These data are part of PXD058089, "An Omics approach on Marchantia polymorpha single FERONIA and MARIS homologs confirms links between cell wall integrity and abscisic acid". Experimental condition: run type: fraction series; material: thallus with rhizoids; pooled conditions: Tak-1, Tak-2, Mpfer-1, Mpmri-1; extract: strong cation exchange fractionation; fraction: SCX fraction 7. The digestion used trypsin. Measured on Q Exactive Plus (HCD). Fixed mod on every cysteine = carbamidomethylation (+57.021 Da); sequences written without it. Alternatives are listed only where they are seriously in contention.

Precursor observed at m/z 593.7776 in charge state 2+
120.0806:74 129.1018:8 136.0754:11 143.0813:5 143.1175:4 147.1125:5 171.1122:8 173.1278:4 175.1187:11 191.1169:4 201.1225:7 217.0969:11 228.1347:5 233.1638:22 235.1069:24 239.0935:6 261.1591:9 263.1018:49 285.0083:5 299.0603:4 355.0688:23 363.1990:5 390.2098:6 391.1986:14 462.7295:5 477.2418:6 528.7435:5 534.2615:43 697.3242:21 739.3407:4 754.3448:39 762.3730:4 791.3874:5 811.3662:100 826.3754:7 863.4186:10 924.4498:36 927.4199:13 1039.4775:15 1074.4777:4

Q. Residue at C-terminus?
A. Arginine [R].

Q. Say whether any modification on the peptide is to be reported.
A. No modification to report.

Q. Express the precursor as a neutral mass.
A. A neutral mass of 1185.541 Da follows from (m/z − 1.00728) × 2.

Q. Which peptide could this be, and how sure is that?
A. FDLGGYGSSQR (99%)

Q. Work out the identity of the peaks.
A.
ion	m/z
y8	811.37
immonium F	120.08
b2	263.10
y5	534.26
y7	754.34
y9	924.45
a2	235.11
y6	697.32
y10	1039.48
int. LGGY	391.20
immonium Y	136.08
y1	175.12
int. LG	171.11
y4	477.24
y3	390.21
int. LGG	228.13
y9 2+	462.73
int. LG-CO	143.12

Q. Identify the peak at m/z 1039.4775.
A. The peak at m/z 1039.4775 is assigned to y10, which represents the last 10 residues (DLGGYGSSQR), charge 1+.

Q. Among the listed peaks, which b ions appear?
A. b2.

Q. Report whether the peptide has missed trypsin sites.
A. None.

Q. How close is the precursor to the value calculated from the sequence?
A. Theoretical m/z = 593.7780, thus error = -0.7 ppm.